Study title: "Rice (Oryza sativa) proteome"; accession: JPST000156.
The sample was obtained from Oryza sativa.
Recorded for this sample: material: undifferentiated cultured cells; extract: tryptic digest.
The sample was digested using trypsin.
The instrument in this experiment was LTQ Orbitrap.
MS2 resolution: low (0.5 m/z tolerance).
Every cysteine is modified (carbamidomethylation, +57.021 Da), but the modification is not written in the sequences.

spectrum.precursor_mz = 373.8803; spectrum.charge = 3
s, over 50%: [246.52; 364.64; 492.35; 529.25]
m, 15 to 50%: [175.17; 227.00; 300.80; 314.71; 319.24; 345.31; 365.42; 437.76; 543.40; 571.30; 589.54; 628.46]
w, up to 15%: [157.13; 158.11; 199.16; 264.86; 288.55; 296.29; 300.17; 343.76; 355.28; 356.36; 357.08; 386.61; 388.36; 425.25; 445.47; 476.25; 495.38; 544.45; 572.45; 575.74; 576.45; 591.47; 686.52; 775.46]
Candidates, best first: {"KGAGGSAVFVAR": "99%"}
PTMs: none; Monoisotopic mass: 1118.6196 Da; Share of listed intensity explained: 41%; Cleavages seen: 5 of 11; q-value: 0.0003; Residues the ladder does not order: K1-A7
What each peak is: 157.13 y1-H2O, 175.17 y1, 314.71 b8(2+), 345.31 y3, 388.36 b9(2+), 437.76 b10(2+), 492.35 y4, 529.25 b7, 591.47 y5, 628.46 b8, 775.46 b9